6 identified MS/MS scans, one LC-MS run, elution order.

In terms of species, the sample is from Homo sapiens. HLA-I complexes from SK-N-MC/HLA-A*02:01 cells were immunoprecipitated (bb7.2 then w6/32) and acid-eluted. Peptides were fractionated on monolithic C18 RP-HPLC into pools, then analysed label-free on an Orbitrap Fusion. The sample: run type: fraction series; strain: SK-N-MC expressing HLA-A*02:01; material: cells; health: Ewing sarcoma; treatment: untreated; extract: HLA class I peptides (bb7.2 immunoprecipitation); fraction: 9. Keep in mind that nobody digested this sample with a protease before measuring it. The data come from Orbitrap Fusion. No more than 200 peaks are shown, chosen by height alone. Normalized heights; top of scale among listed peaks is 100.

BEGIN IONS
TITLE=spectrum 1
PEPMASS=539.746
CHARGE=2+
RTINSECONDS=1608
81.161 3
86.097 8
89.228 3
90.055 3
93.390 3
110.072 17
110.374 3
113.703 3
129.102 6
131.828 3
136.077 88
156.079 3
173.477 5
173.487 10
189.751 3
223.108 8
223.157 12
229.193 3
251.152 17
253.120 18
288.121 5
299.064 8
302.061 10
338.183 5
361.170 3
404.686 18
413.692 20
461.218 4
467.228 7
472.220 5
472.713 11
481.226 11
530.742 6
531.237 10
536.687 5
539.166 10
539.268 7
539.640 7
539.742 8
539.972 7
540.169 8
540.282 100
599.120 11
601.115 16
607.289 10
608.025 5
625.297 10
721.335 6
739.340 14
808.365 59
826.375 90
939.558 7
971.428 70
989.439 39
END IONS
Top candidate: HLSEGTNSYA, 99%
Formula: C45H67N13O18; Calculated monoisotopic mass: 1077.4727 Da; Measured neutral mass: 1077.477 Da
Peak annotations:
  86.097 L/I immonium
  90.055 y1
  110.072 H immonium
  136.077 Y immonium
  223.157 a2
  251.152 b2
  253.120 y2
  288.121 int(EGT)
  338.183 b3
  361.170 b7-H2O++
  404.686 b8-H2O++
  413.692 b8++
  467.228 b4
  530.742 prec-H2O++
  531.237 prec-NH3++
  607.289 b6-H2O
  625.297 b6
  721.335 b7-H2O
  739.340 b7
  808.365 b8-H2O
  826.375 b8
  971.428 b9-H2O
  989.439 b9

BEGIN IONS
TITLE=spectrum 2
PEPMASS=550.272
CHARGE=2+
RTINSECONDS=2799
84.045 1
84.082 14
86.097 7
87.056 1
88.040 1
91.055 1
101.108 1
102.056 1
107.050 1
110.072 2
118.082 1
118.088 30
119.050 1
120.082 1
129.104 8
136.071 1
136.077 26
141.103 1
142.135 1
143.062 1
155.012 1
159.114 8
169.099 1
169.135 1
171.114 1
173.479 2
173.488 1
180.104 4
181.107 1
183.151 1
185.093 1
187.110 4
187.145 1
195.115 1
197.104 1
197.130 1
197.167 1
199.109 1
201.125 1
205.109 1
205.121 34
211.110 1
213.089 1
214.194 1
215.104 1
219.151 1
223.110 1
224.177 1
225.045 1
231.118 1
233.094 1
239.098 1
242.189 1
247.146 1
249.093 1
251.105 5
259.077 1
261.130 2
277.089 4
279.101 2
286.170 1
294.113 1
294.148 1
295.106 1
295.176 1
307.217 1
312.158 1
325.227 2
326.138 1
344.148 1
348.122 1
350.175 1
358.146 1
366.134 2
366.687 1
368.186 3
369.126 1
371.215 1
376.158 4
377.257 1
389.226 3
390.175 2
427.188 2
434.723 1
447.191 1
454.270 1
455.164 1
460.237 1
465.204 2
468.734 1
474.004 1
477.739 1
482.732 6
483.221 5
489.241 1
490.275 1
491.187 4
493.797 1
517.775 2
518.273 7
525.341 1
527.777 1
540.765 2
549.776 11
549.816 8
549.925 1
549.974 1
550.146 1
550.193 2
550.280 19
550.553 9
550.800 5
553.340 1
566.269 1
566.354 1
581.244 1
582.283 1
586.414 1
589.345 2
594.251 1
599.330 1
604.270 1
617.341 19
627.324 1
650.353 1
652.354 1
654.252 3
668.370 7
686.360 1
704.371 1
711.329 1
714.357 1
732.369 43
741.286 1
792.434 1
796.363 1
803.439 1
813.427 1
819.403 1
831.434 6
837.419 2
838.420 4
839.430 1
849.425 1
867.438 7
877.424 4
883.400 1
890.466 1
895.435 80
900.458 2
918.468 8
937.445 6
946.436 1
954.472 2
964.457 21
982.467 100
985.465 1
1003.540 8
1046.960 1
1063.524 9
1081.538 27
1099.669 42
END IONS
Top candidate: KIM[Oxidation]EVDYSV, 99%
Formula: C48H78N10O17S; Calculated monoisotopic mass: 1098.5267 Da; Measured neutral mass: 1098.529 Da
Peak annotations:
  84.045 E-H2O immonium
  84.082 K-NH3 immonium
  86.097 L/I immonium
  88.040 D immonium
  101.108 a1
  102.056 E immonium
  118.088 y1
  136.077 Y immonium
  187.110 y2-H2O
  205.121 y2
  214.194 a2
  215.104 int(VD)
  223.110 int(YS-CO)
  224.177 b2-H2O
  233.094 int(YS-H2O)
  242.189 b2
  249.093 int(M[Oxidation]E-CO)
  251.105 int(YS)
  259.077 int(M[Oxidation]E-H2O)
  261.130 int(IM[Oxidation])
  277.089 int(M[Oxidation]E)
  279.101 int(DY)
  325.227 b3-CH4SO
  326.138 int(EVD-H2O)
  344.148 int(EVD)
  348.122 int(DYS-H2O)
  350.175 y3-H2O
  358.146 int(M[Oxidation]EV-H2O)
  366.134 int(DYS)
  366.687 b6++
  368.186 y3
  371.215 b3-H2O
  376.158 int(M[Oxidation]EV)
  389.226 b3
  390.175 int(IM[Oxidation]E)
  454.270 b4-CH4SO
  465.204 y4-H2O
  482.732 b8-H2O++
  483.221 b8-NH3++
  489.241 int(IM[Oxidation]EV)
  490.275 a4
  491.187 int(M[Oxidation]EVD)
  518.273 b4
  550.280 prec++
  553.340 b5-CH4SO
  582.283 y5
  589.345 a5
  599.330 b5-H2O
  617.341 b5
  668.370 b6-CH4SO
  704.371 a6
  711.329 y6
  714.357 b6-H2O
  732.369 b6
  831.434 b7-CH4SO
  867.438 a7
  877.424 b7-H2O
  895.435 b7
  918.468 b8-CH4SO
  954.472 a8
  964.457 b8-H2O
  982.467 b8

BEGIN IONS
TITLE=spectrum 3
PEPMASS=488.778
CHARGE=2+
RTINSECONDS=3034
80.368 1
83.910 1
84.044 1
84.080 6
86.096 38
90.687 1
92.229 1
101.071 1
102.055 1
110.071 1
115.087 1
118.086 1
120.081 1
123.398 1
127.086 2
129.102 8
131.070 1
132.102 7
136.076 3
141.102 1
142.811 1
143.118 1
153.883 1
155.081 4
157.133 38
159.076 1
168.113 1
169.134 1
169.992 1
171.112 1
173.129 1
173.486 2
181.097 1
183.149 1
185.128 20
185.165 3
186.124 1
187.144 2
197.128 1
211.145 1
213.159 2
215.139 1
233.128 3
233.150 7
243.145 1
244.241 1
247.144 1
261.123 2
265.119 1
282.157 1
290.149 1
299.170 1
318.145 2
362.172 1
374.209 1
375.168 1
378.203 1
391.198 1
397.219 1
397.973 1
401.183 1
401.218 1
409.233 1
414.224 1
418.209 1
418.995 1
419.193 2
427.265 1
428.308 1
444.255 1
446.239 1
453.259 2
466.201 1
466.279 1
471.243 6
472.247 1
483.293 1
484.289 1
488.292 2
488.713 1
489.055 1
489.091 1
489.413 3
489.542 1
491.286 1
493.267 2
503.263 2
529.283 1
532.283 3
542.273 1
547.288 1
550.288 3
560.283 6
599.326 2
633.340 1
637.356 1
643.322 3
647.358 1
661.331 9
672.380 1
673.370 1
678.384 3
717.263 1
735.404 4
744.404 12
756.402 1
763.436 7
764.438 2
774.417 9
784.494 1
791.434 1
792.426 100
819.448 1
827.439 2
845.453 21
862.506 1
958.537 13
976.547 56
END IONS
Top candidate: ALGGKGPYTL, 99%
Formula: C45H73N11O13; Calculated monoisotopic mass: 975.5389 Da; Measured neutral mass: 975.541 Da
Peak annotations:
  84.080 K-NH3 immonium
  86.096 L/I immonium
  127.086 int(GP-CO)
  132.102 y1
  136.076 Y immonium
  143.118 int(LG-CO)
  155.081 int(GP)
  157.133 a2
  171.112 int(LG)
  185.128 b2
  186.124 int(GK)
  215.139 y2-H2O
  233.128 int(PY-CO)
  233.150 y2
  243.145 int(GGK)
  261.123 int(PY)
  265.119 int(YT)
  299.170 b4
  318.145 int(GPY)
  362.172 int(PYT)
  378.203 y3-H2O
  414.224 b9-H2O++
  419.193 int(GPYT)
  427.265 b5
  444.255 y9-H2O++
  446.239 int(KGPY)
  453.259 y9++
  466.279 b6-H2O
  484.289 b6
  493.267 y4
  550.288 y5
  678.384 y6
  735.404 y7
  744.404 b8
  774.417 y8-H2O
  792.426 y8
  827.439 b9-H2O
  845.453 b9
  976.547 prec

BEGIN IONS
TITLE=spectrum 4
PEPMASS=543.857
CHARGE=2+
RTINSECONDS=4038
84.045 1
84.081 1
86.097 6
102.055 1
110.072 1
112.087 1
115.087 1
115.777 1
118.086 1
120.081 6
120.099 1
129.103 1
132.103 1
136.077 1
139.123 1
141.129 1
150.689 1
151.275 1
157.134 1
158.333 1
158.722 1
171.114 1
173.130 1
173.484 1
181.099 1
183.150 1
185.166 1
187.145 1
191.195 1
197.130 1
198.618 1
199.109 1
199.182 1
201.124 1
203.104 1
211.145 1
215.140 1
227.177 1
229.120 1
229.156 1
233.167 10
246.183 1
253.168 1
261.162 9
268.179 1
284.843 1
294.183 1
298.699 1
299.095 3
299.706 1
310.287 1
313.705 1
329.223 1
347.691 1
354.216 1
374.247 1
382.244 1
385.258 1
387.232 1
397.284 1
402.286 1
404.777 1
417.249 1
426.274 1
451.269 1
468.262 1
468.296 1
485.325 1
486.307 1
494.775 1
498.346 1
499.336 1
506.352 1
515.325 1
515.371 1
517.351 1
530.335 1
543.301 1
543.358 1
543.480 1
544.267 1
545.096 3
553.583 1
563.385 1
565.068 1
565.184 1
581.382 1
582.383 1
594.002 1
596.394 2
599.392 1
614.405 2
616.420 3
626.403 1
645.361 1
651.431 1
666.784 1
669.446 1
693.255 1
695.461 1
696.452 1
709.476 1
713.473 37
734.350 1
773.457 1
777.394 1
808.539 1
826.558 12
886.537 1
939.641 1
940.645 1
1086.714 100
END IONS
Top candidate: FLLPTLRKV, 99%
Formula: C53H91N13O11; Calculated monoisotopic mass: 1085.6961 Da; Measured neutral mass: 1085.699 Da
Peak annotations:
  84.081 K-NH3 immonium
  86.097 L/I immonium
  112.087 R-NH3 immonium
  118.086 y1
  120.081 F immonium
  171.114 int(PT-CO)
  181.099 int(PT-H2O)
  183.150 int(LP-CO)
  187.145 int(TL-CO)
  197.130 int(TL-H2O)
  199.109 int(PT)
  199.182 int(LL-CO)
  211.145 int(LP)
  215.140 int(TL)
  227.177 int(LL)
  229.156 y2-NH3
  233.167 a2
  246.183 y2
  261.162 b2
  299.706 y5-H2O++
  374.247 b3
  385.258 y3-NH3
  402.286 y3
  404.777 y7-H2O++
  468.296 int(PTLR)
  485.325 b8++
  498.346 y4-NH3
  499.336 int(TLRK)
  515.371 y4
  596.394 int(PTLRK)
  599.392 y5-NH3
  616.420 y5
  695.461 y6-H2O
  696.452 y6-NH3
  713.473 y6
  826.558 y7
  939.641 y8
  940.645 y8 iso1
  1086.714 prec

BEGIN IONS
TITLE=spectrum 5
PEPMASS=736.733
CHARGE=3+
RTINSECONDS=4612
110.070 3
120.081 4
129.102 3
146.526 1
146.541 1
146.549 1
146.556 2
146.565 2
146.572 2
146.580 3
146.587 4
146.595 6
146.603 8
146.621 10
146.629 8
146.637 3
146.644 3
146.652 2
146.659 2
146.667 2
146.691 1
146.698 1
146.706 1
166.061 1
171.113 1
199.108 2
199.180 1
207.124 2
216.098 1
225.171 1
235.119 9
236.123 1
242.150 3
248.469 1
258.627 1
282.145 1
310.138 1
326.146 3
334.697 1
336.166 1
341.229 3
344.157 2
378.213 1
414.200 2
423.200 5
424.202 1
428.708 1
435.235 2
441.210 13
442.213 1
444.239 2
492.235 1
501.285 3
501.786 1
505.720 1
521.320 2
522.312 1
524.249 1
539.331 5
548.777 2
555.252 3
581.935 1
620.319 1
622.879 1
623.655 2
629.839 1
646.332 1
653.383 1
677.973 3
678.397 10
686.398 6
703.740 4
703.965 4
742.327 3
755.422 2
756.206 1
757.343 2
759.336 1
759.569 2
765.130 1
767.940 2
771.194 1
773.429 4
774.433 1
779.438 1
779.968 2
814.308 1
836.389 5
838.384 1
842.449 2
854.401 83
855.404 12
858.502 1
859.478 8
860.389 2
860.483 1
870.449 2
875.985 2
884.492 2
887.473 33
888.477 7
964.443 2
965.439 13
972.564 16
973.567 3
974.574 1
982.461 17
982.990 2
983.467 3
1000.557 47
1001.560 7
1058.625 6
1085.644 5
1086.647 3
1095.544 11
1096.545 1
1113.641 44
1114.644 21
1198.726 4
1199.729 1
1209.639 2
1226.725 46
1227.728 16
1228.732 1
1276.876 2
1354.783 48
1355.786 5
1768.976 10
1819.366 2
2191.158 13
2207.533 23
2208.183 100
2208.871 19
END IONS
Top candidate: RLAPTFSNLLLQPTTNPHTS, 99%
Formula: C98H158N28O30; Calculated monoisotopic mass: 2207.1699 Da; Measured neutral mass: 2207.177 Da
Peak annotations:
  110.070 H immonium
  120.081 F immonium
  171.113 int(PT-CO)
  199.108 int(PT)
  207.124 int(PH-CO)
  216.098 int(TN)
  235.119 int(PH)
  236.123 int(PH) iso1
  242.150 int(LQ)
  326.146 y3-H2O
  334.697 b6-H2O++
  336.166 int(PHT)
  341.229 b3
  344.157 y3
  378.213 b7-H2O++
  414.200 int(PTTN)
  423.200 y4-H2O
  424.202 y4-H2O iso1
  435.235 b8-H2O++
  441.210 y4
  442.213 y4 iso1
  444.239 b8++
  521.320 b5-H2O
  539.331 b5
  555.252 y5
  686.398 b6
  755.422 b7-H2O
  757.343 y7
  767.940 b14-H2O++
  773.429 b7
  774.433 b7 iso1
  836.389 y8-H2O
  854.401 y8
  855.404 y8 iso1
  859.478 a8
  860.483 a8 iso1
  870.449 b8-NH3
  875.985 b16-NH3++
  884.492 b16++
  887.473 b8
  888.477 b8 iso1
  964.443 y9-H2O
  965.439 y9-NH3
  972.564 a9
  973.567 a9 iso1
  974.574 a9 iso2
  982.461 y9
  983.467 y9 iso1
  1000.557 b9
  1001.560 b9 iso1
  1085.644 a10
  1086.647 a10 iso1
  1095.544 y10
  1096.545 y10 iso1
  1113.641 b10
  1114.644 b10 iso1
  1198.726 a11
  1199.729 a11 iso1
  1226.725 b11
  1227.728 b11 iso1
  1228.732 b11 iso2
  1354.783 b12
  1355.786 b12 iso1
  2208.183 prec

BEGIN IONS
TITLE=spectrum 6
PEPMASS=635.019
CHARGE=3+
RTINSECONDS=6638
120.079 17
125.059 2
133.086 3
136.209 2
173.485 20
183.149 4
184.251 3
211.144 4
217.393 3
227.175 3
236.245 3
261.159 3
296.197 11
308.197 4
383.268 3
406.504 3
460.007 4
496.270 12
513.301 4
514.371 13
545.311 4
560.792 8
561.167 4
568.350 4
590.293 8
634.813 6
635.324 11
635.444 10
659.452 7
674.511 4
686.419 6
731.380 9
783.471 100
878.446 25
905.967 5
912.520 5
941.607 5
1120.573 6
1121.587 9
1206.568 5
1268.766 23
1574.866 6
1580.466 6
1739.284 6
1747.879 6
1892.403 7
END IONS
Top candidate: YM[Oxidation]LPPLFLEPGDLRLL, 90%
Formula: C91H143N19O23S; Calculated monoisotopic mass: 1902.0325 Da; Measured neutral mass: 1902.035 Da
Peak annotations:
  120.079 F immonium
  183.149 int(LP-CO)
  211.144 int(LP)
  227.175 y2-H2O
  261.159 int(LF)
  308.197 int(LPP)
  513.301 y9++
  514.371 y4
  568.350 int(PPLFL)
  686.419 y6
  731.380 b6
  783.471 y7
  878.446 b7
  912.520 y8
  1120.573 b9